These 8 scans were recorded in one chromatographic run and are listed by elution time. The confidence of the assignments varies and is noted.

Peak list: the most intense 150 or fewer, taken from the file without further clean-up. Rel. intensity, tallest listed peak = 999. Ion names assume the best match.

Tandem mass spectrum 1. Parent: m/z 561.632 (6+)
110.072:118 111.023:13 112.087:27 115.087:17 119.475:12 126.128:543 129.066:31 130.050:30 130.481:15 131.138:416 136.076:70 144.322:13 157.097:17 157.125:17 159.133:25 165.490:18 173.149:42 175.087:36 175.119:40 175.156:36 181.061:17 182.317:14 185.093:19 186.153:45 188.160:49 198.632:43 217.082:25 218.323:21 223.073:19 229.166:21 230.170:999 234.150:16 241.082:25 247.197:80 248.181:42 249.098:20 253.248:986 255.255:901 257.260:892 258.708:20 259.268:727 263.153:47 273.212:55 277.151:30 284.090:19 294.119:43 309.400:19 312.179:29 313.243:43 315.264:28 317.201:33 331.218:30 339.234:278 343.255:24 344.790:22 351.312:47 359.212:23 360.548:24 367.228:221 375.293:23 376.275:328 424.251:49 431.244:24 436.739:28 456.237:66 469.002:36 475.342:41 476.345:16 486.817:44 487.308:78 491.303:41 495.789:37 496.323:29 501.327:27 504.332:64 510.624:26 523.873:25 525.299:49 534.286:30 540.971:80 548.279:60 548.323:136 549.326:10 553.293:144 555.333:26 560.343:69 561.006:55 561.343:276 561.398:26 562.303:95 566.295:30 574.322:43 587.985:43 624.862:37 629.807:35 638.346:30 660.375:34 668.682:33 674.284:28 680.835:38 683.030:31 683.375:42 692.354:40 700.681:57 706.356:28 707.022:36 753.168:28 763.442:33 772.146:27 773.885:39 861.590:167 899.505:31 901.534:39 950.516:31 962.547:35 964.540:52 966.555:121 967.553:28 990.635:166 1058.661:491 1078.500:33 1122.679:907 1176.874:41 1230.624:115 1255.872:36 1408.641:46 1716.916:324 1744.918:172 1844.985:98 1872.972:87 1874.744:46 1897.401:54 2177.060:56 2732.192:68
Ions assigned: 376.275 is y1 +K(tmt), 504.332 is y2 +Q, 861.590 is y3 +K(tmt), 990.635 is y4 +E, 624.862 is y6++ +EE, 367.228 is b1 +(tmt)-H, 424.251 is b2 +G, 553.293 is b3 +E, 277.151 is b3++, 456.237 is b5++ +W(ox)R, 548.279 is b7++ +PS, 629.807 is b8++ +Y, 1744.918 is b10 +EK(tmt), 1872.972 is b11 +Q, 706.356 is b13+++ +ED, 487.308 is y2-NH3, 486.817 is y4-H2O++, 339.234 is a1, 525.299 is a3, 1716.916 is a10, 1844.985 is a11, 110.072 is immonium H, 112.087 is immonium R-NH3, 136.076 is immonium Y, 230.170 is whole tag, 126.128 is reporter, 131.138 is reporter
Best candidate: (tmt)-HGEW(ox)RPSYEK(tmt)QEDEEEK(tmt)QK(tmt) - moderate, 70%; else none of these - very weak, 30%

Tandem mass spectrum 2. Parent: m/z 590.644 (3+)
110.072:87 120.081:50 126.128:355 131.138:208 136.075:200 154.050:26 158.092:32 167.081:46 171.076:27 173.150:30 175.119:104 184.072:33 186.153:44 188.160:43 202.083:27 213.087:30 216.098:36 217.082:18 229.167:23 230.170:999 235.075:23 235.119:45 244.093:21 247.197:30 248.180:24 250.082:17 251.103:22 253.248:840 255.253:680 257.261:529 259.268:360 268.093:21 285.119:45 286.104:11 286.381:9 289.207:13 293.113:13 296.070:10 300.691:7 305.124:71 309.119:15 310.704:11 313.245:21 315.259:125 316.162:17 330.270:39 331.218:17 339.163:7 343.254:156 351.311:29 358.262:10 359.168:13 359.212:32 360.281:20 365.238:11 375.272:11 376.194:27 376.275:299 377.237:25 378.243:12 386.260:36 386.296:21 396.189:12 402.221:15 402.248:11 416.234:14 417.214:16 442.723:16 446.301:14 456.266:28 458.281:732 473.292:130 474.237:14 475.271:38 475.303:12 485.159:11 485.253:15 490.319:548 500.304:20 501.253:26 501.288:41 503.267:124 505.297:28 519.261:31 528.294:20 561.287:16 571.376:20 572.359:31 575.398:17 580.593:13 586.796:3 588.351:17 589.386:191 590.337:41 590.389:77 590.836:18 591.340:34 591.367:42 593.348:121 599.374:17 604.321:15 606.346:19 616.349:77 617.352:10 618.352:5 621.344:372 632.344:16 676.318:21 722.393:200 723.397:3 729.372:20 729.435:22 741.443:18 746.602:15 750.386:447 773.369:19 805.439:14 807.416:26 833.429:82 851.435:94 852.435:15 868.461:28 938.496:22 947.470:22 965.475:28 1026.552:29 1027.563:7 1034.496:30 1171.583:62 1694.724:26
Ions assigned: none
Best candidate: no peptide assigned

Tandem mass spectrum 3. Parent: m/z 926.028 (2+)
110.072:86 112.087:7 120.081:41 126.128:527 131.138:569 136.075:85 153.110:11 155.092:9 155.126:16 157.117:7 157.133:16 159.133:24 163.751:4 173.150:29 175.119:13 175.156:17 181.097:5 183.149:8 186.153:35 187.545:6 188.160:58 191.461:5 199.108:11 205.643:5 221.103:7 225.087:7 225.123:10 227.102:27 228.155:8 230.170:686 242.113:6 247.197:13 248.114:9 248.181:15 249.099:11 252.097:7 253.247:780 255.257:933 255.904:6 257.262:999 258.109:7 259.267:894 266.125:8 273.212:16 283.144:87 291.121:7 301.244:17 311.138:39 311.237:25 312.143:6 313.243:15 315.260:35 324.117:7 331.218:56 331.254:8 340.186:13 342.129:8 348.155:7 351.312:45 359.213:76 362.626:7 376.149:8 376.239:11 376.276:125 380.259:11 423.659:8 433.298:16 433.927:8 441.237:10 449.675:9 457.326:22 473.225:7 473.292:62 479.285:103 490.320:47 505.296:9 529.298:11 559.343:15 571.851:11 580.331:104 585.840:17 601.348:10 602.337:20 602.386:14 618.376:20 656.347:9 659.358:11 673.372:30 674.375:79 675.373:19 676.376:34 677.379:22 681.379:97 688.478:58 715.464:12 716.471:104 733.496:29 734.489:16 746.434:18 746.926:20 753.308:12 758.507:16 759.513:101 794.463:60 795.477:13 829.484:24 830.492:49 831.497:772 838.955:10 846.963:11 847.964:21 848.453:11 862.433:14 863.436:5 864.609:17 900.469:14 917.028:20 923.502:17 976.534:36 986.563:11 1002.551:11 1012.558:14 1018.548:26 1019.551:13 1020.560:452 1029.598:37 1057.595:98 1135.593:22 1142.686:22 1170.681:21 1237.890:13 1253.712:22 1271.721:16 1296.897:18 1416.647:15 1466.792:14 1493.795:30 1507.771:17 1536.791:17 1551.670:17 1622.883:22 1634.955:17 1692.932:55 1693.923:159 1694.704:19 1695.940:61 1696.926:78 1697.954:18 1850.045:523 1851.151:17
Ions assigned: 376.276 is y1 +K[+229.1629], 479.285 is y2 +C, 580.331 is y3 +T, 681.379 is y4 +T, 794.463 is y5 +L, 923.502 is y6 +E, 1020.560 is y7 +P, 1135.593 is y8 +D, 746.926 is y9++ +K[+229.1629], 359.213 is b1 +[+229.1629]-E, 716.471 is b2 +K[+229.1629], 831.497 is b3 +D, 1057.595 is b5 +PE, 529.298 is b5++, 1170.681 is b6 +L, 585.840 is b6++, 1271.721 is b7 +T, 1002.551 is y7-H2O, 1253.712 is b7-H2O, 331.218 is a1, 688.478 is a2, 1029.598 is a5, 1142.686 is a6, 917.028 is precursor-H2O++, 324.117 is int DPE-H2O, 340.186 is int PEL, 342.129 is int DPE, 441.237 is int PELT, 230.170 is whole tag, 126.128 is reporter, 131.138 is reporter
Best candidate: [+229.1629]-EK[+229.1629]DPELTTCK[+229.1629] - strong, 90%

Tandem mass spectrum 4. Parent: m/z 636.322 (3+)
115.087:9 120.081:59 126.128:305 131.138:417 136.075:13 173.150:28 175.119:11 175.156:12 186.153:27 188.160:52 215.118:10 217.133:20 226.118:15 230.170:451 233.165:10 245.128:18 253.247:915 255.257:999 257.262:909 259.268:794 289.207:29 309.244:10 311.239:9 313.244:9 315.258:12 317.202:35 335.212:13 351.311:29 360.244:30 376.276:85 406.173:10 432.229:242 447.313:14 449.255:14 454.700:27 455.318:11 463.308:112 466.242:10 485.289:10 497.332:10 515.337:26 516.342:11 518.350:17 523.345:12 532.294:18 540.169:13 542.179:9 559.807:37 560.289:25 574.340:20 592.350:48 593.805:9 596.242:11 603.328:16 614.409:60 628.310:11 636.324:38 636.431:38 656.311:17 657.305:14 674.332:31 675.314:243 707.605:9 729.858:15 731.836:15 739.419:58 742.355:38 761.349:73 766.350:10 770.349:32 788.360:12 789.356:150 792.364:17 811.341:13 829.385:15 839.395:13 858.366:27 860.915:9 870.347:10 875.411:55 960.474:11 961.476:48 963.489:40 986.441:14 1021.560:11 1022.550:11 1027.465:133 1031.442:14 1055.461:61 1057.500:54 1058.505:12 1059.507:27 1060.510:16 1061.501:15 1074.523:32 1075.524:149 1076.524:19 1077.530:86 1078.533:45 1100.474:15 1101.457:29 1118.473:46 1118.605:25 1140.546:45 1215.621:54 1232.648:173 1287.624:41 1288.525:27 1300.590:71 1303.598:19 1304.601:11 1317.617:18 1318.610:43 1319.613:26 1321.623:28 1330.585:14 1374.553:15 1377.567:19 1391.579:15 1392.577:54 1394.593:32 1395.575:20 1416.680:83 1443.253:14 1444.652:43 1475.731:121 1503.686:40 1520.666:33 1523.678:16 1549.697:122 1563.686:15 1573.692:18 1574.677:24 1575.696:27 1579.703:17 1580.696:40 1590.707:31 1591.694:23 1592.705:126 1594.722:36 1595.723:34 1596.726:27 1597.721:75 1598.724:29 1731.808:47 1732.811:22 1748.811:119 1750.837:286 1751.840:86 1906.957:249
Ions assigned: none
Best candidate: no reliable match

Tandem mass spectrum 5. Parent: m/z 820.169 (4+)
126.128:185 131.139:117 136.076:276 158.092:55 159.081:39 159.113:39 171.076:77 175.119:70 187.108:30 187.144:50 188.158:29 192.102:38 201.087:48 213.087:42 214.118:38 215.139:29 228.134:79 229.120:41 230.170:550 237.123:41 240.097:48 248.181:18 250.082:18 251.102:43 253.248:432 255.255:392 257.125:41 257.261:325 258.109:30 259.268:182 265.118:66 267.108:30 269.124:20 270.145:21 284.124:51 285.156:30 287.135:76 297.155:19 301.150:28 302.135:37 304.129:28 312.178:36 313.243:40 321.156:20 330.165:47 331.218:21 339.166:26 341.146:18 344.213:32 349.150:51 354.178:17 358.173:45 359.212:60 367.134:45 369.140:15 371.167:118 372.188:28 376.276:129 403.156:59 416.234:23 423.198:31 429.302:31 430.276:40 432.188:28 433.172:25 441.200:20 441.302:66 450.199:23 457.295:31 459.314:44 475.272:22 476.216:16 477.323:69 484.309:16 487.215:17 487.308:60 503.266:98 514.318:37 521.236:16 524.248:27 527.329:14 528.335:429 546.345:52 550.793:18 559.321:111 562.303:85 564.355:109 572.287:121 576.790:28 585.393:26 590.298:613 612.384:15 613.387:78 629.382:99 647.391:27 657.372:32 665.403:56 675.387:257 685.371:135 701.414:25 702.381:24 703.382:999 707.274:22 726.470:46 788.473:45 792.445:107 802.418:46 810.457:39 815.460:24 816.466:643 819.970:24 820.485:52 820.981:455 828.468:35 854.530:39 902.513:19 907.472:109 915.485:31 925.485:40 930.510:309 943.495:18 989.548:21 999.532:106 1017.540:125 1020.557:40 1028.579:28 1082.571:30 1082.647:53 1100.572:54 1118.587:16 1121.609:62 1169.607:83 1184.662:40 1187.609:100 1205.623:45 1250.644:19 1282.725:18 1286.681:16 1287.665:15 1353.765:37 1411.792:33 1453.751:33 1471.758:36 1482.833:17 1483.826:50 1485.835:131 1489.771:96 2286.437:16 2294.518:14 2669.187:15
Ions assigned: none
Best candidate: no peptide assigned

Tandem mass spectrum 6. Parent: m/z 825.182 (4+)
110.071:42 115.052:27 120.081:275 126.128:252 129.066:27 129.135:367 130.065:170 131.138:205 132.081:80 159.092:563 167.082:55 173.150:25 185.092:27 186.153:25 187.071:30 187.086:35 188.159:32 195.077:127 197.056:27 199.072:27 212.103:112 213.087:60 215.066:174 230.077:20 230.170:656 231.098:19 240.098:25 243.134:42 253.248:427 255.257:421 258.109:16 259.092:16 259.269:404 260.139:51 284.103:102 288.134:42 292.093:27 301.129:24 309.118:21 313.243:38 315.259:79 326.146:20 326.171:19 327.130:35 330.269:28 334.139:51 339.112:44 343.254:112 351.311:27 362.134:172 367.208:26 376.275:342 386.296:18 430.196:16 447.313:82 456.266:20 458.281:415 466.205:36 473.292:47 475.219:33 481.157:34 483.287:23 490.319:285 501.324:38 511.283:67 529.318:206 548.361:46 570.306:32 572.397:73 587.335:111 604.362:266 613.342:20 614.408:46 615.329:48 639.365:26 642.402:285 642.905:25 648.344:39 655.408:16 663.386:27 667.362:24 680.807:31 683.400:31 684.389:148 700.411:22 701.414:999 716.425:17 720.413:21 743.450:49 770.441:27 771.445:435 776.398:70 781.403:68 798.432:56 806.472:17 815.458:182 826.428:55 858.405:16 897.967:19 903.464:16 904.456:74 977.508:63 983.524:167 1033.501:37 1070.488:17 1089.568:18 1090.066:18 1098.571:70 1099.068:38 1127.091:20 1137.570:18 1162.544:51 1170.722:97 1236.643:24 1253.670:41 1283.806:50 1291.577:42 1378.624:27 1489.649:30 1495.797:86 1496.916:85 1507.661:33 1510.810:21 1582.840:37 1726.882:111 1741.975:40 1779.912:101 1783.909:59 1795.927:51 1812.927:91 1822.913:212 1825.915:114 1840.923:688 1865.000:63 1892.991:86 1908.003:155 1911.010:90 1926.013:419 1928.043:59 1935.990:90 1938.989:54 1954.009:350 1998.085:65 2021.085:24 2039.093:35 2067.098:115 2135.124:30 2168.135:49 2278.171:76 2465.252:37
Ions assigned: 376.275 is y1 +K(tmt), 490.319 is y2 +N, 604.362 is y3 +N, 701.414 is y4 +P, 815.458 is y5 +N, 343.254 is b1 +(tmt)-L, 1510.810 is b11, 1726.882 is b13 +SE, 1783.909 is b14 +G, 1840.923 is b15 +G, 1954.009 is b16 +L, 977.508 is b16++, 2067.098 is b17 +I, 1098.571 is b18++ +E, 473.292 is y2-NH3, 587.335 is y3-NH3, 683.400 is y4-H2O, 684.389 is y4-NH3, 798.432 is y5-NH3, 2168.135 is y17-H2O, 1822.913 is b15-H2O, 1935.990 is b16-H2O, 1089.568 is b18-H2O++, 2465.252 is b20-H2O, 315.259 is a1, 1812.927 is a15, 1926.013 is a16, 2039.093 is a17, 326.146 is int NPN, 159.092 is immonium W, 230.170 is whole tag, 126.128 is reporter, 129.135 is reporter, 131.138 is reporter, 1090.066 is b18-H2O++ isotope, 1099.068 is b18++ isotope
Best candidate: (tmt)-LNALEP(ox)DNRIESEGGLIETWNPNNK(tmt) - weak, 60%; else none of these - weak, 40%

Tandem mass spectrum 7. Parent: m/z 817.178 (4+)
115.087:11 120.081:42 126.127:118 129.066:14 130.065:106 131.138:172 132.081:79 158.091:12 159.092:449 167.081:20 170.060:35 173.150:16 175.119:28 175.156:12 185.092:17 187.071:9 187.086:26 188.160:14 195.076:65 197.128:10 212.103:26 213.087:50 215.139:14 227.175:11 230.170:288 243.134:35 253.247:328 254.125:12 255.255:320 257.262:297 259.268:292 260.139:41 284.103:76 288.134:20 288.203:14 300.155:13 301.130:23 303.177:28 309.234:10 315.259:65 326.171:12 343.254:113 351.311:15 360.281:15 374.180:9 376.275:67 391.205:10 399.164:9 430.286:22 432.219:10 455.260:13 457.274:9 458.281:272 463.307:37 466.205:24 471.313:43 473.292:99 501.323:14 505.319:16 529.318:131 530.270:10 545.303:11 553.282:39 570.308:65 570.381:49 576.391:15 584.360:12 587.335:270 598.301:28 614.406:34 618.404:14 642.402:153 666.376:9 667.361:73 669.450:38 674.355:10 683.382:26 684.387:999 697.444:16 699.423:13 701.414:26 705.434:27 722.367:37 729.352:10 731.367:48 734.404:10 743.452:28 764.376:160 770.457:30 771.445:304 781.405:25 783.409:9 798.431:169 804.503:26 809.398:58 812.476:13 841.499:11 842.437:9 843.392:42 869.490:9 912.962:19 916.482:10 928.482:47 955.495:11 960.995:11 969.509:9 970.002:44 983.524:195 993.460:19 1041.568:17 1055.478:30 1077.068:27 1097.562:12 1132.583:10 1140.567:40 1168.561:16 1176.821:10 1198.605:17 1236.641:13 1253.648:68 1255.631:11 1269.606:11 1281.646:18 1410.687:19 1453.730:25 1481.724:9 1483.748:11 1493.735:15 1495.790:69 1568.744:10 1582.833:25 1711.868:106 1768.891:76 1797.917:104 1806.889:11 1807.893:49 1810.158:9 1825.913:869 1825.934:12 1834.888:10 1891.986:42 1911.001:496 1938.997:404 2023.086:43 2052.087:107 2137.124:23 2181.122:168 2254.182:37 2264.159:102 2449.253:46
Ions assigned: 376.275 is y1 +K(tmt), 473.292 is y2 +N(-nh3), 587.335 is y3 +N, 684.387 is y4 +P, 798.431 is y5 +N, 842.437 is y13++, 343.254 is b1 +(tmt)-L, 458.281 is b2 +D, 529.318 is b3 +A, 642.402 is b4 +L, 771.445 is b5 +E, 983.524 is b7 +PD, 1097.562 is b8 +N, 1495.790 is b11 +RIE, 1582.833 is b12 +S, 1711.868 is b13 +E, 1768.891 is b14 +G, 1825.913 is b15 +G, 1938.997 is b16 +L, 970.002 is b16++, 2052.087 is b17 +I, 2181.122 is b18 +E, 570.308 is y3-NH3, 666.376 is y4-H2O, 667.361 is y4-NH3, 781.405 is y5-NH3, 391.205 is y5-NH3++, 1236.641 is b9-NH3, 783.409 is b12-NH3++, 1807.893 is b15-H2O, 960.995 is b16-H2O++, 2264.159 is b19-H2O, 1132.583 is b19-H2O++, 315.259 is a1, 430.286 is a2, 501.323 is a3, 614.406 is a4, 743.452 is a5, 1797.917 is a15, 1911.001 is a16, 185.092 is int PD-CO, 187.071 is int DA, 212.103 is int NP, 213.087 is int PD, 215.139 is int LE-CO, 227.175 is int LI, 243.134 is int LE, 260.139 is int TW-CO, 288.134 is int TW, 300.155 is int DAL, 301.130 is int WN, 159.092 is immonium W, 230.170 is whole tag, 126.127 is reporter, 131.138 is reporter
Best candidate: (tmt)-LDALEPDNRIESEGGLIETWNPNN(-nh3)K(tmt) - weak, 60%; else (tmt)-LDALEPDNRIESEGGLIETWNPN(-nh3)NK(tmt) - very weak, 15%; else none of these - very weak, 25%

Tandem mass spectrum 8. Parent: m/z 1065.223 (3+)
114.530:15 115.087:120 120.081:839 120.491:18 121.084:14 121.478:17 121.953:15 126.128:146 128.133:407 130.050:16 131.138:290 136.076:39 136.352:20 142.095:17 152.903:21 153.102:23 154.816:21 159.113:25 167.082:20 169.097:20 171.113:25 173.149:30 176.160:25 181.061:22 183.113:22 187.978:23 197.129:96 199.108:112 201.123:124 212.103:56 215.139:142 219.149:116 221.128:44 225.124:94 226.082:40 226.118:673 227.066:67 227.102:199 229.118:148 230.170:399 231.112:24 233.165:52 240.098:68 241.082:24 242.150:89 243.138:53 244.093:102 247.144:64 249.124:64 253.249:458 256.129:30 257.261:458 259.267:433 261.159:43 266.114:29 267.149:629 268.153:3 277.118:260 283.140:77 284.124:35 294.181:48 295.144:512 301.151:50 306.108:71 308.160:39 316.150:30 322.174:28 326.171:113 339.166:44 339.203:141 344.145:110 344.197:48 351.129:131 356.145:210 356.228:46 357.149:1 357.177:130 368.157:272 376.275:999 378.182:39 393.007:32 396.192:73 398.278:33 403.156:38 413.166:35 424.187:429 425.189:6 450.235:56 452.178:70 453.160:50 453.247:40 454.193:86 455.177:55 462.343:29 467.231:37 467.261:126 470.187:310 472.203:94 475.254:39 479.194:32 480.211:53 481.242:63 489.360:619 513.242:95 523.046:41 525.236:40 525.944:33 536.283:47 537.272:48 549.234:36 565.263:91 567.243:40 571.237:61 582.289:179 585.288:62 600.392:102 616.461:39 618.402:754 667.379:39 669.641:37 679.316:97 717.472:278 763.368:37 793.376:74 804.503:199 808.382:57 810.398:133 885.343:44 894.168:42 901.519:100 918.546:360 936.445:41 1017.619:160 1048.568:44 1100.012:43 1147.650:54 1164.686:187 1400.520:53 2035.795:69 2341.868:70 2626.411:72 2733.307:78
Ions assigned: 376.275 is y1 +K(tmt), 489.360 is y2 +I, 618.402 is y3 +E, 717.472 is y4 +V, 804.503 is y5 +S, 918.546 is y6 +N, 1017.619 is y7 +V, 1164.686 is y8 +F, 295.144 is b2 +FF, 424.187 is b3 +E, 537.272 is b4 +I, 600.392 is y3-H2O, 901.519 is y6-NH3, 1147.650 is y8-NH3, 267.149 is a2, 396.192 is a3, 171.113 is int TP-CO, 197.129 is int IT-H2O, 199.108 is int TP, 201.123 is int DL-CO, 212.103 is int NP, 215.139 is int IT, 219.149 is int FV-CO, 226.082 is int EN-H2O, 226.118 is int PQ, 227.102 is int PE, 229.118 is int DL, 233.165 is int IF-CO, 242.150 is int QL, 244.093 is int EN, 247.144 is int FV, 249.124 is int FE-CO, 261.159 is int IF, 277.118 is int FE, 283.140 is int VNS-H2O, 301.151 is int VNS, 316.150 is int SVE, 339.203 is int PQL, 344.145 is int DLD, 356.145 is int PEE, 357.177 is int LQD, 453.247 is int NPQL, 467.261 is int PQLQ, 470.187 is int PEEN, 472.203 is int QDLD, 475.254 is int DIFV, 567.243 is int PEENP, 582.289 is int PQLQD, 120.081 is immonium F, 230.170 is whole tag, 126.128 is reporter, 128.133 is reporter, 131.138 is reporter, 121.084 is immonium F isotope, 268.153 is a2 isotope, 357.149 is int PEE isotope, 425.189 is b3 isotope
Best candidate: FFEITPEENPQLQDLDIFVNSVEIK(tmt) - strong, 90%

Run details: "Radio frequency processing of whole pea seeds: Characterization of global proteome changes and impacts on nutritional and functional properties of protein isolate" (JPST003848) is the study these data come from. The sample comes from Lathyrus oleraceus subsp. oleraceus. Sample conditions: material: seed protein isolate. Digestion enzyme: trypsin. Source instrument: Q Exactive.